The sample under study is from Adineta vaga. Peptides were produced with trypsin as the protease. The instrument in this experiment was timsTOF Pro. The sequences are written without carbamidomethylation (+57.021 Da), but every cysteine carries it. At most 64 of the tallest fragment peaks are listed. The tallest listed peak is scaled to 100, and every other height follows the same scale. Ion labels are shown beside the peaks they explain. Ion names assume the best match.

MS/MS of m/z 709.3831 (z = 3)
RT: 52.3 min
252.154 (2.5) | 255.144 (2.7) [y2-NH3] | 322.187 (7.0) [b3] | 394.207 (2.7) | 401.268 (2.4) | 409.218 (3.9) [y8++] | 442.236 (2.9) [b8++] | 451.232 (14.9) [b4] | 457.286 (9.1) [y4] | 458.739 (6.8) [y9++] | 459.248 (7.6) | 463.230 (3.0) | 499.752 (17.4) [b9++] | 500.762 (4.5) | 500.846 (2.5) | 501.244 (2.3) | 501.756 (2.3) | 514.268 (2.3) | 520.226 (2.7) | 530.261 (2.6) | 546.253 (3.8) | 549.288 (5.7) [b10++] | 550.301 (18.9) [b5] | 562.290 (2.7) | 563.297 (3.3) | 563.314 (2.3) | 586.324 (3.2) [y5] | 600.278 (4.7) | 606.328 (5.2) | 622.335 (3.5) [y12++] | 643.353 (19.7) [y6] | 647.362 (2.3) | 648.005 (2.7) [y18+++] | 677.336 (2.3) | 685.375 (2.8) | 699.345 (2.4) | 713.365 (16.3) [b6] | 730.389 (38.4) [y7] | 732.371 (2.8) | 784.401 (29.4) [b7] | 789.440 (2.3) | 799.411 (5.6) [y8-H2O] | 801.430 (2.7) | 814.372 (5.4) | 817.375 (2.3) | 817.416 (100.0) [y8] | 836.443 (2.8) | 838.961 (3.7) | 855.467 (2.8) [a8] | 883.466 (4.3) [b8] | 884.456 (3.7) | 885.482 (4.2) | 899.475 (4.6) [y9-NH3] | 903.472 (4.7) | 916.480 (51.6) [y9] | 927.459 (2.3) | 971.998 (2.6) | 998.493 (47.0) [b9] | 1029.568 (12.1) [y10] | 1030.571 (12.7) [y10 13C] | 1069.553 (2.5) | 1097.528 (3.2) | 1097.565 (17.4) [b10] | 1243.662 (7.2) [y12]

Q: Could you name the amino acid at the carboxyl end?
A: R = arginine.

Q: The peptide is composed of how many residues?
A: Residues: 20.

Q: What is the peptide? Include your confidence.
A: ALHEVYAVDVLVSSGEGKPR (prob. 99%)